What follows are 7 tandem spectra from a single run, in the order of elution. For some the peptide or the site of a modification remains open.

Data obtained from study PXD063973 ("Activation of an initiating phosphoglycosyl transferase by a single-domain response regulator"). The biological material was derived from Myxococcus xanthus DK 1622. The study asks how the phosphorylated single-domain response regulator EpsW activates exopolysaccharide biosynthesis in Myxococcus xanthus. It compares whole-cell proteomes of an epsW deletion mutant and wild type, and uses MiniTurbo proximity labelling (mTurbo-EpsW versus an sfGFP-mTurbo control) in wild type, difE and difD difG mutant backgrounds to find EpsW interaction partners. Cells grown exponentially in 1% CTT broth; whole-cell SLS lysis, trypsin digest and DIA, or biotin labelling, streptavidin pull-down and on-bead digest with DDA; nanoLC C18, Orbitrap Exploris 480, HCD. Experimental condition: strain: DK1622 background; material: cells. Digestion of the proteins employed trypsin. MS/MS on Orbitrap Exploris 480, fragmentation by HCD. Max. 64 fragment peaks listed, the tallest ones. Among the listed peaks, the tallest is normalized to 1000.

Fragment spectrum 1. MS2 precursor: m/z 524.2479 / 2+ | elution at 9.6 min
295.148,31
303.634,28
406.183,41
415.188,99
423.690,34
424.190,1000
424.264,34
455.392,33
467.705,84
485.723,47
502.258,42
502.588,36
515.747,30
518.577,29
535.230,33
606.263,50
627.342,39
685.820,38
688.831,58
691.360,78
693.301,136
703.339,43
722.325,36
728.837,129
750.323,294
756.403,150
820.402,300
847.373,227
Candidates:
1. LSPGSAEC[Carbamidomethyl]AR | confident, 99%
Mods: carbamidomethylation on C8
Bonds covered: 7 of 9
Cleavage: one end was not made by the enzyme
Order not fixed by the main ion series: C8-R10
Labelled peaks: 303.634 is y5^2+; 406.183 is y3; 415.188 is y8-H2O^2+; 424.190 is y8^2+; 467.705 is y9^2+; 535.230 is y4; 606.263 is y5; 693.301 is y6; 750.323 is y7; 847.373 is y8

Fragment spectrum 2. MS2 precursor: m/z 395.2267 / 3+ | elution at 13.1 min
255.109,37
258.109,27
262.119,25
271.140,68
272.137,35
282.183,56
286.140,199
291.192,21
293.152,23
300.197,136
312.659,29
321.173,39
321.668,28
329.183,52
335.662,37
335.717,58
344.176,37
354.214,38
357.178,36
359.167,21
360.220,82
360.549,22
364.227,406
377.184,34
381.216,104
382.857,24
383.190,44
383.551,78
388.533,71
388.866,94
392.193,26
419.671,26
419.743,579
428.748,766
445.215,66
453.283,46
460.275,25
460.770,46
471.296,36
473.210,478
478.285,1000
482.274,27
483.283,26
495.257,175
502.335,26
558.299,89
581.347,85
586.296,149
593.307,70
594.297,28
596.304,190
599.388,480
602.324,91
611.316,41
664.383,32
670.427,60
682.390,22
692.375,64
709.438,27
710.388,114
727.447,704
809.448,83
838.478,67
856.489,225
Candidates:
1. DLVEGAPK[Methyl]NVK | probable, 85%
2. something unlisted | unlikely, 15%
Mods: methylation on K8
Bonds covered: 6 of 10
Order not fixed by the main ion series: D1-L2, K8-K11
Labelled peaks: 258.109 is internal-EGA; 286.140 is internal-VEG; 300.197 is y5^2+; 335.717 is y6^2+; 354.214 is internal-PK[Methyl]N; 357.178 is internal-VEGA; 364.227 is y7^2+; 419.743 is y8-H2O^2+; 428.748 is y8^2+; 453.283 is internal-PK[Methyl]NV; 478.285 is y9^2+; 502.335 is y4; 599.388 is y5; 670.427 is y6; 727.447 is y7; 838.478 is y8-H2O; 856.489 is y8

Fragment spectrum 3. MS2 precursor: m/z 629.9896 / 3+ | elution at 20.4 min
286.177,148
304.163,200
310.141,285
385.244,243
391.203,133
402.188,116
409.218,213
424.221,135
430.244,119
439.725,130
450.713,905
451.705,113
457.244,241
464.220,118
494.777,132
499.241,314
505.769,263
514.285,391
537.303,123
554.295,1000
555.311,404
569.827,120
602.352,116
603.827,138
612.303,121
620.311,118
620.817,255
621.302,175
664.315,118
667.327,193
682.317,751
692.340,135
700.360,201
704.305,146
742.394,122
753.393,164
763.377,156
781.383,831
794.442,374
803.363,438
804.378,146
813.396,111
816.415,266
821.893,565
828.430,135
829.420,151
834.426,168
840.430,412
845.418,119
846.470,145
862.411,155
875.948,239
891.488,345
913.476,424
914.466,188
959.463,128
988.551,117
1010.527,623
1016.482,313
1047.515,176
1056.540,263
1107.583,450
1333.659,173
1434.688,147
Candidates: unassigned

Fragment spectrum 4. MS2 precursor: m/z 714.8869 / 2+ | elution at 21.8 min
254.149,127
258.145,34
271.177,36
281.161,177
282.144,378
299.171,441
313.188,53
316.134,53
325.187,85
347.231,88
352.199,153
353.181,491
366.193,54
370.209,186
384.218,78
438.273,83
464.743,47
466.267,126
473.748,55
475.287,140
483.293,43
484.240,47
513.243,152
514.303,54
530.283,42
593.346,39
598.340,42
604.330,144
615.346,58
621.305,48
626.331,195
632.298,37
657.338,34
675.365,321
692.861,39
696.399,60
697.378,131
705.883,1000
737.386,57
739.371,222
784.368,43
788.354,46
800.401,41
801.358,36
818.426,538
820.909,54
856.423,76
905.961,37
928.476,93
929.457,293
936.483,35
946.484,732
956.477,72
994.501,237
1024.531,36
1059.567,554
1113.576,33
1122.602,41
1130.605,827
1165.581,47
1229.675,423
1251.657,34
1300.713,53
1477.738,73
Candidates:
1. QAVALQE[Methyl]AEQTVK | probable, 90%
Mods: methylation on E7
Bonds covered: 10 of 12
Order not fixed by the main ion series: T11-K13
Labelled peaks: 271.177 is a3; 281.161 is b3-H2O; 282.144 is b3-NH3; 299.171 is b3; 313.188 is internal-ALQ; 347.231 is y3; 352.199 is b4-H2O; 353.181 is b4-NH3; 370.209 is b4; 464.743 is y8-H2O^2+; 466.267 is b5-NH3; 473.748 is y8^2+; 475.287 is y4; 483.293 is b5; 530.283 is y9^2+; 593.346 is b6-H2O; 604.330 is y5; 615.346 is y11^2+; 675.365 is y6; 705.883 is precursor-H2O^2+; 737.386 is b7-NH3; 818.426 is y7; 928.476 is y8-H2O; 929.457 is y8-NH3; 936.483 is b9-H2O; 946.484 is y8; 1059.567 is y9; 1113.576 is y10-NH3; 1130.605 is y10; 1165.581 is b11-H2O; 1229.675 is y11; 1300.713 is y12

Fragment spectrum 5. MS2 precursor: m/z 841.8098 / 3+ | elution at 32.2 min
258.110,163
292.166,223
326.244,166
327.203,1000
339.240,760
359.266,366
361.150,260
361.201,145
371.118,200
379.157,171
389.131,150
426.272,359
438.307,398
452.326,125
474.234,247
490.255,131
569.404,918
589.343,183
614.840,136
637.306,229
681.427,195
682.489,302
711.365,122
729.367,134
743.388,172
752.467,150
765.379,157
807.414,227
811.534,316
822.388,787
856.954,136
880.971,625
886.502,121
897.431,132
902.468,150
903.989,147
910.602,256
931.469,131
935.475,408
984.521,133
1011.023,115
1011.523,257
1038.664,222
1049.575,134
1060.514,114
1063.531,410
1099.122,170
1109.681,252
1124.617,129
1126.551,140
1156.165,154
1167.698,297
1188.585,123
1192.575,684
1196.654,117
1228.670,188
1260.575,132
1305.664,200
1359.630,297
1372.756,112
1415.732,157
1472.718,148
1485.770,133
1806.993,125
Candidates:
1. VNIVYKPATGNAQEQVELPLKVL | confident, 99%
Mods: none
Bonds covered: 13 of 22
Cleavage: one end was not made by the enzyme
Order not fixed by the main ion series: V1-I3, P7-A12, P19-L20, K21-V22
Labelled peaks: 327.203 is b3; 339.240 is internal-PLK; 359.266 is y3; 426.272 is b4; 438.307 is internal-PLKV; 452.326 is internal-LPLK; 569.404 is y5; 589.343 is b5; 614.840 is b12^2+; 682.489 is y6; 743.388 is b14^2+; 807.414 is b15^2+; 811.534 is y7; 856.954 is b16^2+; 903.989 is y17^2+; 910.602 is y8; 1038.664 is y9; 1049.575 is y19^2+; 1099.122 is y20^2+; 1167.698 is y10; 1196.654 is b22^2+; 1228.670 is b12; 1485.770 is b14; 1806.993 is y17

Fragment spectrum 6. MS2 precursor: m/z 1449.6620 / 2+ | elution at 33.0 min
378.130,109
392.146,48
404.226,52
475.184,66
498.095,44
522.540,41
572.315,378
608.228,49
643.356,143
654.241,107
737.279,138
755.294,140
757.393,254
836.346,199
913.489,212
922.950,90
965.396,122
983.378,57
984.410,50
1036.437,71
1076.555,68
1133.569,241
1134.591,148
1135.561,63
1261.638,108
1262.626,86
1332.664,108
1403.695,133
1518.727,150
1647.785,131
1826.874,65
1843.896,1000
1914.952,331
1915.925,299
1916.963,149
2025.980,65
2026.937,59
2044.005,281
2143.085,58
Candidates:
1. DFDFETVEAPVEDAAQGYGVNAPAGTAR picked at isotope +1 | confident, 99%
Mods: none
Bonds covered: 18 of 27
Order not fixed by the main ion series: D1-D3, F4-E5, P10-V11, G19-V20, P23-A24, G25-R28
Labelled peaks: 378.130 is b3; 392.146 is internal-DFE; 404.226 is y4; 572.315 is y6; 643.356 is y7; 654.241 is b5; 737.279 is b6-H2O; 755.294 is b6; 757.393 is y8; 836.346 is b7-H2O; 913.489 is y10; 965.396 is b8-H2O; 1036.437 is b9-H2O; 1076.555 is y11; 1133.569 is y12; 1261.638 is y13; 1332.664 is y14; 1403.695 is y15; 1518.727 is y16; 1647.785 is y17; 1826.874 is y19-NH3; 1843.896 is y19; 1914.952 is y20; 2025.980 is y21-H2O; 2026.937 is y21-NH3; 2044.005 is y21

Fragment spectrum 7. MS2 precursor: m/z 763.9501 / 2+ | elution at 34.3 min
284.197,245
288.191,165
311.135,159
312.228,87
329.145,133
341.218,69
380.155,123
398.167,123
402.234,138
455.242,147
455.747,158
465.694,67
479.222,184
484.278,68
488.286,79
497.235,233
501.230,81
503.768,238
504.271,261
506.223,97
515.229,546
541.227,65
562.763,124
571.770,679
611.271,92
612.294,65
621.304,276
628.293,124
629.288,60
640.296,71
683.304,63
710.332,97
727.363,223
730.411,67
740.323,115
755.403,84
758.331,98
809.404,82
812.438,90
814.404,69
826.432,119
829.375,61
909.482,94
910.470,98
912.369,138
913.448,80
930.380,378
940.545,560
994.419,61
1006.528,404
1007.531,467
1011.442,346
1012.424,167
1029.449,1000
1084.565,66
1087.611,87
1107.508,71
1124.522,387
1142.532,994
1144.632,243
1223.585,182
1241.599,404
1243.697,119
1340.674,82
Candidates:
1. IAVVGFPLGASLPSAK | probable, 90%
Mods: none
Bonds covered: 6 of 15
Cleavage: one end was not made by the enzyme
Order not fixed by the main ion series: I1-V3, P7-L8, G9-L12, P13-K16
Labelled peaks: 284.197 is b3; 402.234 is y4; 730.411 is y8; 940.545 is y10; 1087.611 is y11; 1144.632 is y12; 1243.697 is y13